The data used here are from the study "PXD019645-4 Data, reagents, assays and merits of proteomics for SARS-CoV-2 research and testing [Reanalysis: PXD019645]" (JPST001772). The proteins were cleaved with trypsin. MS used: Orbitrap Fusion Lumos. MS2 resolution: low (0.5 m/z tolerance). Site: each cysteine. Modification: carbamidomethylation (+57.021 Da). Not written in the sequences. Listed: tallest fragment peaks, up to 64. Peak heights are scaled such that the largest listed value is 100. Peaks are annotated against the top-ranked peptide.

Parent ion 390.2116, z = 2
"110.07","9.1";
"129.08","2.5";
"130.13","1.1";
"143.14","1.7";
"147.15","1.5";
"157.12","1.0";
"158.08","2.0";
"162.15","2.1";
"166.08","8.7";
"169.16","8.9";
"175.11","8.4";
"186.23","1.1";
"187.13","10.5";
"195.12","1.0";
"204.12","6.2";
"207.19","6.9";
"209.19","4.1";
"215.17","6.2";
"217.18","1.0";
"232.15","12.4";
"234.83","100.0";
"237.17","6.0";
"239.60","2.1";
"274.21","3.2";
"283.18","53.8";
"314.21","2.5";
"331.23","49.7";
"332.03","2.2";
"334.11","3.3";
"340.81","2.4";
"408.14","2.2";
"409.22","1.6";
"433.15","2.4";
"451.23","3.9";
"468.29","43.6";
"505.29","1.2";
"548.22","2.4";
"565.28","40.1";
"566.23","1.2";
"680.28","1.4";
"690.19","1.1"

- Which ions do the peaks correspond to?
  175.11 [y_1+], 232.15 [y_2+], 331.23 [y_3+], 468.29 [y_4+], 234.83 [y_4++], 565.28 [y_5+], 283.18 [y_5++], 340.81 [y_6++], 314.21 [y_3-NH3+], 451.23 [y_4-NH3+], 187.13 [a_2+], 110.07 [Imm-H], 566.23 [y_5+ isotope]

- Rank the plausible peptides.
  VDPHVGR, firm

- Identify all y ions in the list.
  y1, y2, y3, y4, y5 and y6.

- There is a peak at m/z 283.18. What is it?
  m/z 283.18 represents y_5++, namely the last 5 residues (PHVGR), charge 2+.

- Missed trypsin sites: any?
  There are none.